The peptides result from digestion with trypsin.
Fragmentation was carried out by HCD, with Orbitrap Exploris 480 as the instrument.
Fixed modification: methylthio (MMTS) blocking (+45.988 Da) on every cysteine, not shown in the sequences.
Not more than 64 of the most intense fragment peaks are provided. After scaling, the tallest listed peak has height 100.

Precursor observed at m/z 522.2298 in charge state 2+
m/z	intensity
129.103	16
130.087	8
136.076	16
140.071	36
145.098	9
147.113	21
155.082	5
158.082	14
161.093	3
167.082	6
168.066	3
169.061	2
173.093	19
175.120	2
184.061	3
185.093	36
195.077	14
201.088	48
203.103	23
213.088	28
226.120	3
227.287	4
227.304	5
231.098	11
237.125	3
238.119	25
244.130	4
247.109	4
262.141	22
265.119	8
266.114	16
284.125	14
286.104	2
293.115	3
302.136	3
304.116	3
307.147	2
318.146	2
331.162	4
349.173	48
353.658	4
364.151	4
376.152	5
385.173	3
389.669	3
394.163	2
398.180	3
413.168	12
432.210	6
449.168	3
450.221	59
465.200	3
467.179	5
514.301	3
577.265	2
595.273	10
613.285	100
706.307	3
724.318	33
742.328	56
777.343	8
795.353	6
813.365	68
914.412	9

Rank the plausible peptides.
ETAEYTSDK (firm, 99%)

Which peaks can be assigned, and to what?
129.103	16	y1-H2O
130.087	8	y1-NH3
136.076	16	immonium Y
140.071	36	unknown
145.098	9	int. TA-CO
147.113	21	y1
155.082	5	int. TA-H2O
158.082	14	unknown
161.093	3	unknown
167.082	6	unknown
168.066	3	unknown
169.061	2	unknown
173.093	19	int. TA
175.120	2	unknown
184.061	3	unknown
185.093	36	unknown
195.077	14	unknown
201.088	48	int. AE
203.103	23	a2
213.088	28	b2-H2O
226.120	3	unknown
227.287	4	unknown
227.304	5	unknown
231.098	11	b2
237.125	3	int. YT-CO
238.119	25	unknown
244.130	4	y2-H2O
247.109	4	int. YT-H2O
262.141	22	y2
265.119	8	int. YT
266.114	16	unknown
284.125	14	b3-H2O
286.104	2	int. TSD-H2O
293.115	3	int. EY
302.136	3	b3
304.116	3	int. TSD
307.147	2	y5^2+
318.146	2	unknown
331.162	4	y3-H2O
349.173	48	y3
353.658	4	unknown
364.151	4	int. AEY
376.152	5	int. EYT-H2O
385.173	3	unknown
389.669	3	unknown
394.163	2	int. EYT
398.180	3	y7-H2O^2+
413.168	12	b4-H2O
432.210	6	y4-H2O
449.168	3	unknown
450.221	59	y4
465.200	3	int. TAEY
467.179	5	int. YTSD
514.301	3	unknown
577.265	2	unknown
595.273	10	y5-H2O
613.285	100	y5
706.307	3	unknown
724.318	33	y6-H2O
742.328	56	y6
777.343	8	unknown
795.353	6	y7-H2O
813.365	68	y7
914.412	9	y8

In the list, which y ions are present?
y1, y2, y3, y4, y5, y6, y7 and y8.